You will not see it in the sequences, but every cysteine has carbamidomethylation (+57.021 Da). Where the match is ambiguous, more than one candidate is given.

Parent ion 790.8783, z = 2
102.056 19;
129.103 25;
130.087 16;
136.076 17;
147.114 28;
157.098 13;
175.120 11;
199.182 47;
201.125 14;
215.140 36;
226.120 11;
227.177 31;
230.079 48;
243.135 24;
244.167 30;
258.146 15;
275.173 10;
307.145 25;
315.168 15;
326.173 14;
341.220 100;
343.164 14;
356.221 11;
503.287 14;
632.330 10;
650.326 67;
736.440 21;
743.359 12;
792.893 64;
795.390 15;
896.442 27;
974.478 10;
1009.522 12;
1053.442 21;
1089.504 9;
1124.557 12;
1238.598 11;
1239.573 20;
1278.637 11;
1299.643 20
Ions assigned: {"147.114": "y1 +K", "275.173": "y2 +Q", "503.287": "y4 +DL", "632.330": "y5 +E", "795.390": "y6 +Y", "896.442": "y7 +T", "1009.522": "y8 +L", "1124.557": "y9 +D", "1238.598": "y10 +N", "230.079": "b3 +GGD", "343.164": "b4 +L", "129.103": "y1-H2O", "130.087": "y1-NH3", "258.146": "y2-NH3", "315.168": "a4", "102.056": "E immonium", "136.076": "Y immonium"}
Potential peptides:
#1 GGDLNDLTYEDLQK | high, 99%
Modifications: none
Calculated monoisotopic mass: 1579.7366 Da
Mass error: +3.5 ppm
Backbone bonds with an ion: 10 of 13
From protein: Lanosterol 14-alpha demethylase (ERG11, P10613)
Residues: 345-358
Species: Candida albicans

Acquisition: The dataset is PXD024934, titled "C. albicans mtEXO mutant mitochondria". Source species: Candida albicans. Recorded for this sample: material: isolated mitochondria; extract: FASP trypsin digest. For digestion, trypsin was used. Peptides were fragmented with HCD and the spectra were recorded on LTQ Orbitrap Elite.